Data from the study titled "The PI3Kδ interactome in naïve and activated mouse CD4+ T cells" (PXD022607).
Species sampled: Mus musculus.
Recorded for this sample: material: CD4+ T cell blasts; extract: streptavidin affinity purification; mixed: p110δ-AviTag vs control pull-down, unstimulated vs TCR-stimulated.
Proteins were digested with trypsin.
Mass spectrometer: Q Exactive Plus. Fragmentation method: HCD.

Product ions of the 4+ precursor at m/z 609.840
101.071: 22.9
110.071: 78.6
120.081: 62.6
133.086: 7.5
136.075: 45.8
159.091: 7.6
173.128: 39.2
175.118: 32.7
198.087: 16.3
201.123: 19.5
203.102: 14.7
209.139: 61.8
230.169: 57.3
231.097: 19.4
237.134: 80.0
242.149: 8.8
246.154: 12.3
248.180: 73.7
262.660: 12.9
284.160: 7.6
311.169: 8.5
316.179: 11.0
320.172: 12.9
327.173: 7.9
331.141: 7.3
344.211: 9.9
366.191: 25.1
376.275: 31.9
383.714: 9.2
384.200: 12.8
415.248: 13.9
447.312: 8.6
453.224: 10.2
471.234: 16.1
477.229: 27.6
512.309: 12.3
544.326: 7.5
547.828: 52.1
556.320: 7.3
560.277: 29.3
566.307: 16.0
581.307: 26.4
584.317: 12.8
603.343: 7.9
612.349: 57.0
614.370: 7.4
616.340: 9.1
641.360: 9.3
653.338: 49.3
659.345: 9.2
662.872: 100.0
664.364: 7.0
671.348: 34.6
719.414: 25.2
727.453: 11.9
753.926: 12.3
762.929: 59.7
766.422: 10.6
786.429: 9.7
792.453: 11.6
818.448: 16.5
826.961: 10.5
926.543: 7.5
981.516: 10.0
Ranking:
1. HVFSLSLQSLTEATINYK(tmt)R (secure)
PTMs: a TMT 6/10/11-plex tag on K18; Molecular formula: C107[13C]4H179N28[15N]O32; Monoisotopic mass: 2435.3375 Da; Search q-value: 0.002; Protein's organism: Mus musculus; Observed mass: 2435.331 Da; Order not shown by the fragments: H1-V2, T14-K18
Peak assignments: y9²⁺ (662.872), b2 (237.134), immonium H (110.071), immonium F (120.081), a2 (209.139), y11²⁺ (762.929), tag ion (230.169), y8²⁺ (612.349), y7²⁺ (547.828), b6-H2O (653.338), immonium Y (136.075), int(SL-CO) (173.128), b6 (671.348), y1 (175.118), y10²⁺ (719.414), b3-H2O (366.191), immonium Q (101.071), int(SL) (201.123), int(TE) (231.097), y12-NH3²⁺ (818.448), b4 (471.234), b5-H2O (566.307), int(TE-CO) (203.102), b3 (384.200), b5 (584.317), y6²⁺ (512.309), y11-H2O²⁺ (753.926), y4-NH3 (792.453), b7-H2O (766.422), y12²⁺ (826.961), b4-H2O (453.224), b9-H2O (981.516), b7-H2O²⁺ (383.714), int(LQ) (242.149), y8-H2O²⁺ (603.343), b6-H2O²⁺ (327.173), a5 (556.320)